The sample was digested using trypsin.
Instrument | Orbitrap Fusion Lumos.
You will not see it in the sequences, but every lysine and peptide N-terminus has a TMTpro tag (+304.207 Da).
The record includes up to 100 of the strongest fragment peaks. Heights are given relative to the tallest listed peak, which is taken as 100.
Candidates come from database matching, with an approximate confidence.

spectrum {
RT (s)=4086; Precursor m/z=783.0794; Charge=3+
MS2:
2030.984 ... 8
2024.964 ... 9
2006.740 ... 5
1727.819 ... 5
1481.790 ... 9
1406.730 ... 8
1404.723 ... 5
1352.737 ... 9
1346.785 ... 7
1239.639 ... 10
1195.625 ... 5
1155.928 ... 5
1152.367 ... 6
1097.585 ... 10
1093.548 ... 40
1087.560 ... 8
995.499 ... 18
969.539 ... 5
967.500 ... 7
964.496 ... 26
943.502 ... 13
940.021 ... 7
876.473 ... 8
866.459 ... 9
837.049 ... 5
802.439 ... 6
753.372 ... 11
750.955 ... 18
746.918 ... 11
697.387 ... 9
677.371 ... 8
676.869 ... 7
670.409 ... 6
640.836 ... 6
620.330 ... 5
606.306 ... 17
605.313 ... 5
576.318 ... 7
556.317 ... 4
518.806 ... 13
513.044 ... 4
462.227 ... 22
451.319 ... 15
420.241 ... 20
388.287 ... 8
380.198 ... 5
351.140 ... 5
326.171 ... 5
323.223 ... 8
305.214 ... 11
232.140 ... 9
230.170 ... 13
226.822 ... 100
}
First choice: N[+0.9840]GEFIEITEKDTEGR
Confidence in the match: confident
Modified residues: deamidation on N1
Elemental formula: C89[13C]14H165N21[15N]4O36
Calculated monoisotopic mass: 2346.2200 Da
Mass error: -1.6 ppm
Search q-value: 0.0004
Order taken from the database: G2-E3, T8-D11, T12-E13, G14-R15
Marked peaks:
- 232.140: y2
- 305.214: tag ion
- 420.241: b1
- 462.227: y4
- 606.306: b3
- 620.330: y8 2+
- 676.869: y9 2+
- 677.371: y9 2+ isotope
- 753.372: b4
- 866.459: b5
- 943.502: b11 2+
- 964.496: y14 2+
- 967.500: a6
- 995.499: b6
- 1239.639: y8
- 1352.737: y9
- 1481.790: y10